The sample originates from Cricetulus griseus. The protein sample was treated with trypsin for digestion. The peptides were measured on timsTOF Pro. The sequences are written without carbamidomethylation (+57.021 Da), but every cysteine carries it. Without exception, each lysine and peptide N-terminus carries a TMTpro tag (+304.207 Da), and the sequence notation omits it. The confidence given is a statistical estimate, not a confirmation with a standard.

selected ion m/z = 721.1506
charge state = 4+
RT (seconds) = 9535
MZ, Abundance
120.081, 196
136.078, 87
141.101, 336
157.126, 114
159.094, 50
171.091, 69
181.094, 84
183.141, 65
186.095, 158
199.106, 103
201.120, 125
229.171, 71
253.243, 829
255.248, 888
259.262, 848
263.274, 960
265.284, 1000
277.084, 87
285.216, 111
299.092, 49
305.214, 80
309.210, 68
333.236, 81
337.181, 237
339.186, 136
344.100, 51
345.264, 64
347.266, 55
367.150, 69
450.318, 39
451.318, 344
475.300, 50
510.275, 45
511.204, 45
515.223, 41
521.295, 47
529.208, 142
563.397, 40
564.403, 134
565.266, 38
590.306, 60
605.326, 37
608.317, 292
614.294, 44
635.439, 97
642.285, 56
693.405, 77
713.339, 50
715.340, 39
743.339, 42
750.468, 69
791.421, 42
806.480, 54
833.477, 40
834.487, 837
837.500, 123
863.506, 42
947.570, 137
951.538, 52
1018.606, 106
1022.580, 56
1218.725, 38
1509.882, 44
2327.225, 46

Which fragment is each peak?
ion	m/z
y1	451.318
y2	564.403
y3	635.439
y4	750.468
y5	837.500
y6	951.538
y7	1022.580
b3	608.317
b5	834.487
b6	947.570
b7	1018.606
b9	1218.725
b3-H2O	590.306
PANMD internal	529.208
cleaved tag	305.214

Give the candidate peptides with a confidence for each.
ESSLILAVTPANMDLANSDALK (99%)

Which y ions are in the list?
y1, y2, y3, y4, y5, y6 and y7.

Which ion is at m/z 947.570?
Peak at m/z 947.570, assigned b6: the first 6 residues (ESSLIL), charge 1+.

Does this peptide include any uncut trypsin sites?
It has none.

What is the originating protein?
dynamin GTPase (I79_005867, G3H6B2), residues 121 to 142; the same sequence is also encoded elsewhere (other genes: 2).